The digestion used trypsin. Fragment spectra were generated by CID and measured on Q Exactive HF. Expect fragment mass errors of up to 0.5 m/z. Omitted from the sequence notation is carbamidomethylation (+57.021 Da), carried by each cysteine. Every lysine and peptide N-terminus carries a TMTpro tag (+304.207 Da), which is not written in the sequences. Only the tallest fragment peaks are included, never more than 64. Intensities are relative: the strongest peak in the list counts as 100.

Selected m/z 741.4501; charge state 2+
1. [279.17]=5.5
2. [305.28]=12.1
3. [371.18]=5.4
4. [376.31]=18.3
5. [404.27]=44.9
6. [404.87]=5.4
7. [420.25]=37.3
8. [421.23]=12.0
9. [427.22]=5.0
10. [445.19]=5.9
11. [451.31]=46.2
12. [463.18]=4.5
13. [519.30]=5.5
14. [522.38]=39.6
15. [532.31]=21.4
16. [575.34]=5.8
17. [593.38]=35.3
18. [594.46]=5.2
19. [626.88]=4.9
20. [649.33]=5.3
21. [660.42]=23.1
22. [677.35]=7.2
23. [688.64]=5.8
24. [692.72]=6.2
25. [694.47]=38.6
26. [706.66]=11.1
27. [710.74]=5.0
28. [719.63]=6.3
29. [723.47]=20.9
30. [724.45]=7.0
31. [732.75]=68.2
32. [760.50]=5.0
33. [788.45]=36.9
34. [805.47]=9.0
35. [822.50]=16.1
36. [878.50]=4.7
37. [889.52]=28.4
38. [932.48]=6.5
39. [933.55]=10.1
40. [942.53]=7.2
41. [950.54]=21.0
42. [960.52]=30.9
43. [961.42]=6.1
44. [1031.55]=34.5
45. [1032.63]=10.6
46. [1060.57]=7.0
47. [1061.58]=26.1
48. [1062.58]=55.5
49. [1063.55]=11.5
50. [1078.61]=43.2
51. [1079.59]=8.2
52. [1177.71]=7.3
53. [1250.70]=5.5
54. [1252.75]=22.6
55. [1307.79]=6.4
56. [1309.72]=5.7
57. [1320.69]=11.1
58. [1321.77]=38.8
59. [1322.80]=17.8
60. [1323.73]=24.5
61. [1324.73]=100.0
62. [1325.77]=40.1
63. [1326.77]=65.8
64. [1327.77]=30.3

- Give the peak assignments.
  451.31 → y1 +K
522.38 → y2 +A
593.38 → y3 +A
694.47 → y4 +T
822.50 → y5 +Q
950.54 → y6 +Q
1078.61 → y7 +Q
404.27 → b1 +V
532.31 → b2 +Q
660.42 → b3 +Q
788.45 → b4 +Q
889.52 → b5 +T
960.52 → b6 +A
1031.55 → b7 +A
575.34 → y3-H2O
677.35 → y4-NH3
805.47 → y5-NH3
933.55 → y6-NH3
1060.57 → y7-H2O
1061.58 → y7-NH3
942.53 → b6-H2O
376.31 → a1
760.50 → a4
732.75 → p-H2O(2+)
594.46 → y3 M+1
961.42 → b6 M+1
1032.63 → b7 M+1
1079.59 → y7 M+1

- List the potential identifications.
  - VQQQTAAK (prob. 0.99)

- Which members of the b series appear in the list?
  b1, b2, b3, b4, b5, b6 and b7.